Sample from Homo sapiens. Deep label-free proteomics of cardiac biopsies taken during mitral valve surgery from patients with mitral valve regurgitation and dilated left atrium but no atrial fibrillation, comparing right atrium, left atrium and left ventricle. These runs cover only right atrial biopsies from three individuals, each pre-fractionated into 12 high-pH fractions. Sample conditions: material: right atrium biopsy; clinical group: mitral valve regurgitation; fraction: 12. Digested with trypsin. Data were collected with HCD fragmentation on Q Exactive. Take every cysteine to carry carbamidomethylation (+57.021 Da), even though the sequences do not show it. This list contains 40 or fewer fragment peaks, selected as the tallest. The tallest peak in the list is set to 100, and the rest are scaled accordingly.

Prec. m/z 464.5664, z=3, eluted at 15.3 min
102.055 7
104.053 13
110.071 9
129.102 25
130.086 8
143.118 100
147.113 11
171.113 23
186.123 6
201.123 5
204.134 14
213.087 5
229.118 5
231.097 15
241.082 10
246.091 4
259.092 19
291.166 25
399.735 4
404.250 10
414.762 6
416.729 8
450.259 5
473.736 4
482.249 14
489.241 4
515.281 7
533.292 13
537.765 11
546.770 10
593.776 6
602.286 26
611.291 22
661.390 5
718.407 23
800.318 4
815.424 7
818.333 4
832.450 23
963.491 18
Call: AVEEMNGKEISGK (99%)
Mods: none
Molecular formula: C57H98N16O22S
Theoretical neutral mass: 1390.6762 Da
Intensity explained: 91%
Bond coverage: 11 of 12
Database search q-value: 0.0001
Source protein: Polyadenylate-binding protein 4 (PABPC4, Q13310)
Position in protein: 247-259
Species: Homo sapiens
Neutral mass: 1390.677 Da
Stretches of unproven order: A1-V2
Ion assignments:
| m/z | ion |
|---|---|
| 102.055 | imm. E |
| 104.053 | imm. M |
| 129.102 | y1-H2O |
| 130.086 | y1-NH3 |
| 143.118 | a2 |
| 147.113 | y1 |
| 171.113 | b2 |
| 186.123 | y2-H2O |
| 201.123 | internal IS |
| 204.134 | y2 |
| 229.118 | internal VE |
| 231.097 | internal EE-CO |
| 241.082 | internal EE-H2O |
| 246.091 | internal MN |
| 259.092 | internal EE |
| 291.166 | y3 |
| 404.250 | y4 |
| 416.729 | y8++ |
| 473.736 | y9-NH3++ |
| 482.249 | y9++ |
| 515.281 | y5-H2O |
| 533.292 | y5 |
| 537.765 | y10-H2O++ |
| 546.770 | y10++ |
| 602.286 | y11-H2O++ |
| 611.291 | y11++ |
| 661.390 | y6 |
| 718.407 | y7 |
| 815.424 | y8-NH3 |
| 832.450 | y8 |
| 963.491 | y9 |